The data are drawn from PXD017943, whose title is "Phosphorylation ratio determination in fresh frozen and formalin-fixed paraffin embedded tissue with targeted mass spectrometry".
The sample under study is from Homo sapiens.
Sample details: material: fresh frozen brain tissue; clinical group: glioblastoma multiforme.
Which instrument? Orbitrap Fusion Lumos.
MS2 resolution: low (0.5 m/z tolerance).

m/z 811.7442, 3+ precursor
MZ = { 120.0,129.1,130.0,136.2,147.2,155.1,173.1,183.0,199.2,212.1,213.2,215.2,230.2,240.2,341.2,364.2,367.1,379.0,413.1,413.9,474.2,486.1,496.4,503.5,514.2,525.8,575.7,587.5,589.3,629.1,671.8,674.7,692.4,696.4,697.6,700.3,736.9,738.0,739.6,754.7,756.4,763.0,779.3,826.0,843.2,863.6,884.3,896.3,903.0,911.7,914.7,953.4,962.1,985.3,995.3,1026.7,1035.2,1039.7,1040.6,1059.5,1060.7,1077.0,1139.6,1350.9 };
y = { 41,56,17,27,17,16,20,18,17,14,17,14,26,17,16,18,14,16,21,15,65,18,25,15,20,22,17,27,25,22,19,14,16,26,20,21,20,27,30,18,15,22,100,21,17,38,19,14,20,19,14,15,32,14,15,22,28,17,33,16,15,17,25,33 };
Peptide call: S(ph)LTETELTKPNYLYLLPTEK (confidence 95%)
Formula: C108H174N23O38P
Calculated monoisotopic mass: 2432.2128 Da
Observed mass: 2432.211 Da
Residues whose order the peaks leave open: S1-L2, E6-T8, P10-N11, Y12-L13, P17-E19
Peak identities:
| m/z | ion |
|---|---|
| 129.1 | y1-H2O |
| 136.2 | Imm-Y |
| 147.2 | y1 |
| 364.2 | b3-H2O |
| 474.2 | y4 |
| 514.2 | b5-H3PO4 |
| 587.5 | y5 |
| 700.3 | y6 |
| 736.9 | b13-H3PO4 2+ |
| 739.6 | y12 2+ |
| 756.4 | b7-H3PO4 or y19 3+ |
| 779.3 | p-H3PO4 3+ |
| 863.6 | y7 |
| 911.7 | y15 2+ |
| 962.1 | y16 2+ |
| 1026.7 | y17 2+ |
| 1077.0 | y18 2+ |
| 1139.6 | y9 |
| 1350.9 | y11 |